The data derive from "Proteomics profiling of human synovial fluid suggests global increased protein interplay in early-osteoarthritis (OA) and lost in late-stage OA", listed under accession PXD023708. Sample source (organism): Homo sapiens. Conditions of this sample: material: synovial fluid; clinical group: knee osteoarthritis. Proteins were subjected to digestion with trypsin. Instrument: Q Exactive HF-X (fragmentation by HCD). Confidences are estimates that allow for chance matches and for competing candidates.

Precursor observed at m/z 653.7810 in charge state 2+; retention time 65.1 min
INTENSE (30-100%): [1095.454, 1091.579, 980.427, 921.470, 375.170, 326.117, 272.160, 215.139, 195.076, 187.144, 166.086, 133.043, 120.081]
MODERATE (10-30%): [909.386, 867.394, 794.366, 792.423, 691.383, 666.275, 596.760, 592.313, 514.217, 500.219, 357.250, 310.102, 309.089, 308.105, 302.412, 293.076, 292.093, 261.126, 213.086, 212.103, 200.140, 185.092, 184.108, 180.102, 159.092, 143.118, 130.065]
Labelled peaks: 120.08 (F immonium); 133.04 (C(cam) immonium); 159.09 (W immonium); 166.09 (y_1); 184.11 (a_2); 185.09 (internal PD-CO); 195.08 (b_2-NH3); 212.10 (b_2); 213.09 (internal PD); 308.11 (y_2-H2O); 310.10 (b_3-NH3); 326.12 (y_2); 596.76 (y_10(2+)); 666.28 (y_5); 794.37 (y_6); 909.39 (y_7); 980.43 (y_8); 1095.45 (y_9)
Peptide: NPDADKGPWC(+57.02)F
Estimated confidence: 99%
Mass error: +2.0 ppm | Matched intensity: 49% | From protein: Plasminogen (PLG, P00747) | Position in protein: 428-438 | Peptide ends: one end was not made by the enzyme | Order taken from the database: G7-W9